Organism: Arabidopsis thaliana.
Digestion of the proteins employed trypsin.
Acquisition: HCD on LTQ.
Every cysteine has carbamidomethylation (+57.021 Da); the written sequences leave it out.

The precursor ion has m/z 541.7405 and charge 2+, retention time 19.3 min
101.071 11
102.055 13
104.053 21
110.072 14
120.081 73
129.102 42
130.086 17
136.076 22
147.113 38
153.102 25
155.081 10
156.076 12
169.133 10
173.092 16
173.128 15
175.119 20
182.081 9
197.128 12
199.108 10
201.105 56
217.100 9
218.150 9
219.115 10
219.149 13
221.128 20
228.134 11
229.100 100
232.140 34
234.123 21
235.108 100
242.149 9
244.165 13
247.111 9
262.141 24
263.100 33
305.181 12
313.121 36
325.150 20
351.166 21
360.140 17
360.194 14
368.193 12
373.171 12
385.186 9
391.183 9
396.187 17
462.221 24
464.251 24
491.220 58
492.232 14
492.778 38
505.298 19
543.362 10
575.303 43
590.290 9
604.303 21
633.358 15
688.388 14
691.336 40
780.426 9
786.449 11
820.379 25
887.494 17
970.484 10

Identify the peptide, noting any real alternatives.
DFESLGSDGR
Confidence: 99%

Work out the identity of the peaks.
| m/z | ion |
|---|---|
| 102.06 | immonium E |
| 120.08 | immonium F |
| 175.12 | y1 |
| 232.14 | y2 |
| 235.11 | a2 |
| 263.10 | b2 |
| 373.17 | internal LGSD |
| 491.22 | y5 |
| 604.30 | y6 |
| 691.34 | y7 |
| 820.38 | y8 |